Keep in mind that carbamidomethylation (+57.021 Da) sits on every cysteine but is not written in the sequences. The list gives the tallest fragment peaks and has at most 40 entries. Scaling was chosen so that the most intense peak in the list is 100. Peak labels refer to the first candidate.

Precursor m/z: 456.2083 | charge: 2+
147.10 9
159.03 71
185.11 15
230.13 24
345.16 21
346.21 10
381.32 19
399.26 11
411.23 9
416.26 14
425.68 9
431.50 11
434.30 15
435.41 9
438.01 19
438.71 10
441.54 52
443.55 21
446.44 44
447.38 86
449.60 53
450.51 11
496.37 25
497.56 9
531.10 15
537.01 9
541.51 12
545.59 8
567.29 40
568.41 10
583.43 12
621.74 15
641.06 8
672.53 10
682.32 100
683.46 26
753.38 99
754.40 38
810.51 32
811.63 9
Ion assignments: 147.10 is y1+; 381.32 is y3+; 496.37 is y4+; 567.29 is y5+; 682.32 is y6+; 753.38 is y7+; 810.51 is y8+; 159.03 is b2+; 230.13 is b3+; 345.16 is b4+; 416.26 is b5+; 531.10 is b6+; 447.38 is precursor-H2O++; 497.56 is y4+ 13C; 568.41 is y5+ 13C; 683.46 is y6+ 13C; 754.40 is y7+ 13C; 811.63 is y8+ 13C
Likeliest peptide: TGADADSFK, 99%
Molecular formula: C38H58N10O16 | Matched intensity: 63% | Backbone bonds with an ion: 7 of 8 | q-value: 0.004 | From protein: Uncharacterized protein (Tb08.5H5.160, Q57UK9) | Observed mass: 910.402 Da | Termini: one end was not made by the enzyme

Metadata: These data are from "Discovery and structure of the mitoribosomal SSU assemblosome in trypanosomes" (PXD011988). Sample: Trypanosoma brucei brucei TREU927. Digestion: trypsin. Which instrument? LTQ Orbitrap Elite. Low-resolution MS/MS; allow 0.5 m/z on fragment masses.